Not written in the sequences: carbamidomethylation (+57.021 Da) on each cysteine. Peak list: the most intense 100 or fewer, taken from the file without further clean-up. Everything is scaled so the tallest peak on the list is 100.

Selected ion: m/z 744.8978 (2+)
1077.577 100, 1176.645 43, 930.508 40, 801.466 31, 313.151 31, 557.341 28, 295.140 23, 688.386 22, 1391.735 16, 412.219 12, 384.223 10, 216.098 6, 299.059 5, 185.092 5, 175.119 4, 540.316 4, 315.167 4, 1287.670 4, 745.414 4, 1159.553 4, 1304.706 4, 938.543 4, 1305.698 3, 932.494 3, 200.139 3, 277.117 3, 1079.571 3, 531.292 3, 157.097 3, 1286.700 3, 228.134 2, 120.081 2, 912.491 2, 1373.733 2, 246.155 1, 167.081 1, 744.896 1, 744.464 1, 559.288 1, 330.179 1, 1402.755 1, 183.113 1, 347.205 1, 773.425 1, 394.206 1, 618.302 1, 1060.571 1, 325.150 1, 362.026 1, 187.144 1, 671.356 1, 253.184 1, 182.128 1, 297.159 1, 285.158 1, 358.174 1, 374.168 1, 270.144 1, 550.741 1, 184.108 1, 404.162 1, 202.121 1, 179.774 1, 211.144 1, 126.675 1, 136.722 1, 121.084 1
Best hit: PSQVFELMPLTAR
Confidence in the match: very high, 99%
Lower-ranked matches: none close
Calculated monoisotopic mass: 1487.7806 Da
Matched intensity: 91%
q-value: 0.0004
Measured neutral mass: 1487.781 Da
Order taken from the database: P9-L10
Interpreted peaks: 175.119: y1; 246.155: y2; 347.205: y3; 557.341: y5; 688.386: y6; 801.466: y7; 930.508: y8; 1077.577: y9; 1176.645: y10; 1304.706: y11; 1391.735: y12; 185.092: b2; 313.151: b3; 412.219: b4; 559.288: b5; 330.179: y3-17; 540.316: y5-17; 671.356: y6-17; 912.491: y8-18; 1286.700: y11-18; 1287.670: y11-17; 1373.733: y12-18; 167.081: b2-18; 295.140: b3-18; 394.206: b4-18; 157.097: a2; 285.158: a3; 384.223: a4; 531.292: a5; 744.896: prec^2+; 200.139: internal QV-28; 211.144: internal PL; 216.098: internal SQ; 228.134: internal QV; 277.117: internal FE; 315.167: internal SQV; 120.081: immonium F; 121.084: immonium F isotope

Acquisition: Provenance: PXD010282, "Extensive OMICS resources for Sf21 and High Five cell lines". The study's record names Spodoptera frugiperda and Trichoplusia ni. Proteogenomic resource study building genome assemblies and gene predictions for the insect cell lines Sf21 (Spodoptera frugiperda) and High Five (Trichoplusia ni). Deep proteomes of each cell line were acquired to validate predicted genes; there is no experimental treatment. The peptides result from digestion with trypsin. Processing: isotope clusters collapsed and converted to charge 1; other peaks left as measured.